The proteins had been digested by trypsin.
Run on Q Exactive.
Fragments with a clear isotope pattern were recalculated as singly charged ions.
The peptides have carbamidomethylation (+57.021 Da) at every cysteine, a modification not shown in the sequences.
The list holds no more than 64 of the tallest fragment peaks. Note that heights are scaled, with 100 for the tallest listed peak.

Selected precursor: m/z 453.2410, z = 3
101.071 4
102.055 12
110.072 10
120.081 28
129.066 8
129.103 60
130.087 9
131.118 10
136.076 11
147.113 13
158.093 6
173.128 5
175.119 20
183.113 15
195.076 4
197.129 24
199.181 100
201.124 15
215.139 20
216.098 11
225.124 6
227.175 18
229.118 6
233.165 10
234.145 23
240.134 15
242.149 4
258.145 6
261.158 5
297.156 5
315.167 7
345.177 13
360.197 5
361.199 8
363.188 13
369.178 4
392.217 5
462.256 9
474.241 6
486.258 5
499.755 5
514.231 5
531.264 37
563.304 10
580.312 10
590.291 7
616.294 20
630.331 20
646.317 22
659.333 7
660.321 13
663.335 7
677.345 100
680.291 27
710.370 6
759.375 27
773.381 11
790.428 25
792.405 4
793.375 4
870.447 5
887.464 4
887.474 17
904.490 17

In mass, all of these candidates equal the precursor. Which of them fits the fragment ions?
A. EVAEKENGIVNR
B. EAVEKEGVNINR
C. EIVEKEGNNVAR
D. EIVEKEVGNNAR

Best fit: D

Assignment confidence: almost certain
Assigned peaks:
a1 102.055
y1-NH3 158.093
y1 175.119
a2 215.139
b2-H2O 225.124
y3 360.197
y4 474.241
internal-VEKE 486.258
b9(2+) 499.755
y5-NH3 514.231
y5 531.264
y6 630.331
b6-H2O 710.370
y7 759.375
y8-NH3 870.447
y8 887.474